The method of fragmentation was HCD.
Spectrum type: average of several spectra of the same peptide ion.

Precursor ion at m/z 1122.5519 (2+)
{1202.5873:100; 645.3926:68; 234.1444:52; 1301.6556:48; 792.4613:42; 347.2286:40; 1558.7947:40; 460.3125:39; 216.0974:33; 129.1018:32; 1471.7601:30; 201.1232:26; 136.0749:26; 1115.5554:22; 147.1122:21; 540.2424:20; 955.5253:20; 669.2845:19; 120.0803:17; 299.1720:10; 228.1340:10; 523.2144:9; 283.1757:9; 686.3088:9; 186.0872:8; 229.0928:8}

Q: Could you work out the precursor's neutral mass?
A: 2243.089 Da, from (m/z − 1.00728) × 2.

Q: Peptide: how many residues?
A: 21 residues long.

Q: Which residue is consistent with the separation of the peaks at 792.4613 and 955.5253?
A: The residue mass of tyrosine (Y) is 163.0633, which matches the gap of 163.0640.

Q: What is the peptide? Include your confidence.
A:
  AGSLNNESGLVSC[+57.0215]YFGQLLSK, probability 99%

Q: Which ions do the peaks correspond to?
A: y1 = 147.1122, y2 = 234.1444, y3 = 347.2286, y4 = 460.3125, y6 = 645.3926, y7 = 792.4613, y8 = 955.5253, y9 = 1115.5554, y10 = 1202.5873, y11 = 1301.6556, y13 = 1471.7601, y14 = 1558.7947, b3 = 216.0974, b7 = 686.3088, y1-18 = 129.1018, b6-17 = 540.2424, b7-17 = 669.2845, internal-GQ = 186.0872, internal-SL = 201.1232, internal-LN = 228.1340, internal-NN = 229.0928, internal-GQL = 299.1720, immonium F = 120.0803, immonium Y = 136.0749

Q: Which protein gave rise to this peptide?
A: Serpin B12 (SERPINB12, Q96P63), residues 82 to 102.

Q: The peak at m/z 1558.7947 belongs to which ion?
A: The identity of the m/z 1558.7947 peak is y14: the last 14 residues (SGLVSCYFGQLLSK), charge 1+.

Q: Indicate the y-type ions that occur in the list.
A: y1, y2, y3, y4, y6, y7, y8, y9, y10, y11, y13 and y14.